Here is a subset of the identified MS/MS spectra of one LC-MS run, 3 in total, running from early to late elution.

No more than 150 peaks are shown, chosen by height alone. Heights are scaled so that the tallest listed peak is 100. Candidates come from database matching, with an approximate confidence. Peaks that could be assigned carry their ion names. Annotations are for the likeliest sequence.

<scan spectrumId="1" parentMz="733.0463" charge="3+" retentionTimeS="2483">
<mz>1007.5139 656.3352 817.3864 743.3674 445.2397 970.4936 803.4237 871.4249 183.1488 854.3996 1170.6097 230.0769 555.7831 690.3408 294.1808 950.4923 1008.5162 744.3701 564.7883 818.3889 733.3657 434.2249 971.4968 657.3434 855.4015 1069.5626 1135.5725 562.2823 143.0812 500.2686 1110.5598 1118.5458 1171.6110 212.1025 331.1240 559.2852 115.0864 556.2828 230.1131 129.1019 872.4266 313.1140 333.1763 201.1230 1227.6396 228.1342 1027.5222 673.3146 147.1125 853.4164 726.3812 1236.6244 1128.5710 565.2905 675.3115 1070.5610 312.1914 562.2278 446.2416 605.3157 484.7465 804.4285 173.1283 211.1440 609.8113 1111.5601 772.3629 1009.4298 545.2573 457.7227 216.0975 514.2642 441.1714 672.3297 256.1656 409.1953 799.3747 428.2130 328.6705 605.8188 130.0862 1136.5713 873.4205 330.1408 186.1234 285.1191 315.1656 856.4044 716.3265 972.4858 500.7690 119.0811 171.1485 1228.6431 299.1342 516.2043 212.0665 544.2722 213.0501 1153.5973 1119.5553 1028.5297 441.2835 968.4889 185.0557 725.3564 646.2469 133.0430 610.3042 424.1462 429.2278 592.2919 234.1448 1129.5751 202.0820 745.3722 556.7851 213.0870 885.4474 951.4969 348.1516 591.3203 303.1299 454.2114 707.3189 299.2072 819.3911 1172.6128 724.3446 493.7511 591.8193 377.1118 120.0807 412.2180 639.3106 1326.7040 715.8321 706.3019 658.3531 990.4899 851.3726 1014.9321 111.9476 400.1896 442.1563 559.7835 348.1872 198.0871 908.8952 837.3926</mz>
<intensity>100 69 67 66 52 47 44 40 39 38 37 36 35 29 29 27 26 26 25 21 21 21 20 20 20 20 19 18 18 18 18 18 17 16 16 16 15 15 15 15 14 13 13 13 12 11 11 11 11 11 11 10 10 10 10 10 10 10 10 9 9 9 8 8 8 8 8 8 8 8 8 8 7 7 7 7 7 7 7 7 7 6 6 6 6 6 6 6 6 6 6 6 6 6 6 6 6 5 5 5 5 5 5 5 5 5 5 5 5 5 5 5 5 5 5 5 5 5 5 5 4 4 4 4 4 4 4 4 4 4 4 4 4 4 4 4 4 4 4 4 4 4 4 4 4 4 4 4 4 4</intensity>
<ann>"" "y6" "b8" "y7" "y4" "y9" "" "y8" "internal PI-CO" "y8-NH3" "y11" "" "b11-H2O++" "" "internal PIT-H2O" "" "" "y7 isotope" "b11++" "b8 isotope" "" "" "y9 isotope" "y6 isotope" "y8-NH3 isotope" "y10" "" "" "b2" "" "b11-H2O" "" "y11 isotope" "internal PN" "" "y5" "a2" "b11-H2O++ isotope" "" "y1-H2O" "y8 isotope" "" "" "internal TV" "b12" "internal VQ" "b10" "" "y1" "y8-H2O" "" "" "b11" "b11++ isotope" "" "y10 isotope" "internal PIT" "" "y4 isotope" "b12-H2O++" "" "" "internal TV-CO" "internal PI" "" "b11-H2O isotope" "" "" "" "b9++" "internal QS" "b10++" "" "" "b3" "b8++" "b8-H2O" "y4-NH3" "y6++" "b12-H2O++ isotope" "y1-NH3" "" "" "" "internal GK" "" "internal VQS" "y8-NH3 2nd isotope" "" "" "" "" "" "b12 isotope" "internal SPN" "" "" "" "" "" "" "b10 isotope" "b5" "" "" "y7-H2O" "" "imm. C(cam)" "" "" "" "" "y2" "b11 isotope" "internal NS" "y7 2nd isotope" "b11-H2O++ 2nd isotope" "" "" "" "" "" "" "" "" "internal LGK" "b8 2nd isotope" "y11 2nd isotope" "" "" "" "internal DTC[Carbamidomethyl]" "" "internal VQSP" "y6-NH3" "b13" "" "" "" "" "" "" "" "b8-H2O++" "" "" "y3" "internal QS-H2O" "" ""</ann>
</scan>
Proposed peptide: AALGKDTC[Carbamidomethyl]PITVVQSPNPNSK [99%]
Monoisotopic mass: 2196.1209 Da
Mass error: -1.7 ppm
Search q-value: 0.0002
Further peaks fit a co-eluting peptide: DNTQGFLQQTGEK (2+), giving 230.0769 b2, 331.1240 b3, 333.1763 y3, 434.2249 y4, 516.2043 b5, 562.2823 y5, 690.3408 y6, 803.4237 y7, 950.4923 y8, 1007.5139 y9, 1135.5725 y10, 1236.6244 y11

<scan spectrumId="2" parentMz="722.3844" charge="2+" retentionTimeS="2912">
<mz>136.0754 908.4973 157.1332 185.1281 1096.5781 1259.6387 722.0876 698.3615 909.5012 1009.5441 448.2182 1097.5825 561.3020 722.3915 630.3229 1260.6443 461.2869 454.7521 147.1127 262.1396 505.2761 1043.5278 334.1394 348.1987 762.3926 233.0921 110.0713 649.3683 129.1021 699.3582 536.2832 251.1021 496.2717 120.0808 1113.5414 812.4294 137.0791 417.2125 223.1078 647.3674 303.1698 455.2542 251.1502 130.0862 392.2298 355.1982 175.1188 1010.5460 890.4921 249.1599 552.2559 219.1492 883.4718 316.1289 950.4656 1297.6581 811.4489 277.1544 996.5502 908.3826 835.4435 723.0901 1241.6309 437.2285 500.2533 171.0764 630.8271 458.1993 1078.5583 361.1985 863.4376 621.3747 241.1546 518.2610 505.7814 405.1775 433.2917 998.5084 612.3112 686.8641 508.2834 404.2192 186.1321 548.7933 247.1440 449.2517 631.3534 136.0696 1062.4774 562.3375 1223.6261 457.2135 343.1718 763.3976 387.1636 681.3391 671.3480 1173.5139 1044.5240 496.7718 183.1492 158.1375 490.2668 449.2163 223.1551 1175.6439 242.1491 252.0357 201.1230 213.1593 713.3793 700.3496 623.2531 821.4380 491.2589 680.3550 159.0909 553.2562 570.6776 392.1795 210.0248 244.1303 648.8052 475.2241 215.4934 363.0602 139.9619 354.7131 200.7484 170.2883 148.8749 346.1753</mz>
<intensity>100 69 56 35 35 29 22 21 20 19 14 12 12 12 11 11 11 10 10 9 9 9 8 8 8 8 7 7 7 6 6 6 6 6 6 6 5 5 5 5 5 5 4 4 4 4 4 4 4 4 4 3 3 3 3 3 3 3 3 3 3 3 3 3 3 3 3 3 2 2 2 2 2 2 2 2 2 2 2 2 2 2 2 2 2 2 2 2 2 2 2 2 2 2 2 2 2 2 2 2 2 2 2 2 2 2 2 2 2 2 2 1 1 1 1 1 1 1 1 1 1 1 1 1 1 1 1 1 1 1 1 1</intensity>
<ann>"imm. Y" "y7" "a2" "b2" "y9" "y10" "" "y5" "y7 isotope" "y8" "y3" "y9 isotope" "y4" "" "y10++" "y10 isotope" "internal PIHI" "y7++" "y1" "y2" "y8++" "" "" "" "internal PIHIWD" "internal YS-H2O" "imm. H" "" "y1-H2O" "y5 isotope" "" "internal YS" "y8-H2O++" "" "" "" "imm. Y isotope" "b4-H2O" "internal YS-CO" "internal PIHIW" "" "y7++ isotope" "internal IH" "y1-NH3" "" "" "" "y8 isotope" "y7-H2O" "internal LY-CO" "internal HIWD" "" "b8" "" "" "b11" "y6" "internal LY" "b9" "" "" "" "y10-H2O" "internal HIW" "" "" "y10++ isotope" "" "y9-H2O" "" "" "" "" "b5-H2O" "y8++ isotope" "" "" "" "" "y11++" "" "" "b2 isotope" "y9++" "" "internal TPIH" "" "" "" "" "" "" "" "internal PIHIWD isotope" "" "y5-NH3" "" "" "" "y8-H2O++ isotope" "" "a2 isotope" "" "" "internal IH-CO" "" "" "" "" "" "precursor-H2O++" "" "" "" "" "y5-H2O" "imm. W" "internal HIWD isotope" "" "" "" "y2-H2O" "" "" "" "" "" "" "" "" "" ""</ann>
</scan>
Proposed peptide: ALYSTPIHIWDK [99%]
Monoisotopic mass: 1442.7558 Da
Mass error: -1.1 ppm
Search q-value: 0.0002
Protein: Lectin (LE1, P05046)
Residues: 83-94
Protein's organism: Glycine max

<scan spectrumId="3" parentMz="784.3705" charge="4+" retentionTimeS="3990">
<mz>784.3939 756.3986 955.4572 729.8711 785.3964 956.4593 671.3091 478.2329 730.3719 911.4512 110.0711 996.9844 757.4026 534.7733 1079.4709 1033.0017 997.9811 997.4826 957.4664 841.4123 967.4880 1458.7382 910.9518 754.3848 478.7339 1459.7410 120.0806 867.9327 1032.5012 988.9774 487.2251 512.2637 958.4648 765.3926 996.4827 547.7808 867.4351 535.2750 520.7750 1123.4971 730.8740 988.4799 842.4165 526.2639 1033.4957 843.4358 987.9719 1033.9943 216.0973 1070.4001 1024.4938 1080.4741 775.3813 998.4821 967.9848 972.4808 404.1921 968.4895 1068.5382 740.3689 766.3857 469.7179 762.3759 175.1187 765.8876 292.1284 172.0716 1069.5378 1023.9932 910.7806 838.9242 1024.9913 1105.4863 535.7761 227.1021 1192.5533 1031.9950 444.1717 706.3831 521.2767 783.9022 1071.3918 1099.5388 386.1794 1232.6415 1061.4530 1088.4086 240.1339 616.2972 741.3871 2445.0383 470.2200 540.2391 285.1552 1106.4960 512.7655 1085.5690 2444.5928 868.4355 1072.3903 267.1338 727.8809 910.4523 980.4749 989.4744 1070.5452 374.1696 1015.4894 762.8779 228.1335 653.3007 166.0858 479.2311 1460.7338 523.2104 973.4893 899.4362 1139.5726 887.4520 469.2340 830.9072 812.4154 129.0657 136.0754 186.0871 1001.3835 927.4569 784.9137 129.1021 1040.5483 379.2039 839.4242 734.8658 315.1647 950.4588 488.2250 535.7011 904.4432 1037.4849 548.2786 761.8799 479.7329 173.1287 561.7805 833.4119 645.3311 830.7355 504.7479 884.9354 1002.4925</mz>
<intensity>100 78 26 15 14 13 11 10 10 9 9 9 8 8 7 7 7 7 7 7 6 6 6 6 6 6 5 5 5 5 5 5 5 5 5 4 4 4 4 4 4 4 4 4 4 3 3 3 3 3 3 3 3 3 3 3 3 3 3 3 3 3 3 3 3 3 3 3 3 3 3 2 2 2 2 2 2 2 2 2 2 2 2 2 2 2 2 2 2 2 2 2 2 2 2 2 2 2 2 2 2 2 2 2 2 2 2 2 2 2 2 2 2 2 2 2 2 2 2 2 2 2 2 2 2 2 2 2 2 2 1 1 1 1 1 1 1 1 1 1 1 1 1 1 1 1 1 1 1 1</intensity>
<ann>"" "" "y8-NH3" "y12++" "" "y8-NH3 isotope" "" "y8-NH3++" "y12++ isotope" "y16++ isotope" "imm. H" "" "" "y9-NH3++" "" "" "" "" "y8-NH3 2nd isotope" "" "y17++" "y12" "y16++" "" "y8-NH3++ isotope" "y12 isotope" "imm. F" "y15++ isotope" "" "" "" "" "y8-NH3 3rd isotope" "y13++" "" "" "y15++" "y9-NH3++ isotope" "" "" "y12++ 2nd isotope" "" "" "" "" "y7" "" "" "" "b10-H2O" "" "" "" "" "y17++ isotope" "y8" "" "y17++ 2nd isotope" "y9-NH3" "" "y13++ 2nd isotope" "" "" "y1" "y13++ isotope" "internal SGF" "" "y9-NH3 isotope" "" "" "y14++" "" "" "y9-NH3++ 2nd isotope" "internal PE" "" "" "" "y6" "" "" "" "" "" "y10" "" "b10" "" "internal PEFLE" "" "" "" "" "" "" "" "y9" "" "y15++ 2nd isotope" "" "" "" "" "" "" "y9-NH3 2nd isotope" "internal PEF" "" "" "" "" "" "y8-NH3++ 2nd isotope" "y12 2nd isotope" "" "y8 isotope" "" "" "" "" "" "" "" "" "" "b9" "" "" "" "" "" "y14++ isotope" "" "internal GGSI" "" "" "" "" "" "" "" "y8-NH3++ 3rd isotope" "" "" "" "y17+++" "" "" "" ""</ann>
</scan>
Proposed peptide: QQEEENEGGSILSGFAPEFLEHAFVVDR [99%]
Monoisotopic mass: 3133.4629 Da
Mass error: -3.2 ppm
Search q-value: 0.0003
Protein: Glycinin G3 (GY3, P11828)
Residues: 209-236
Protein's organism: Glycine max

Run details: The sample: organism: Glycine max; material: soybean protein isolate; extract: alkaline extraction, acid precipitation, soluble at pH 7.2, ultrafiltration 3 kDa. Digestion enzyme: trypsin. Run on Orbitrap Exploris 480, fragmented with HCD.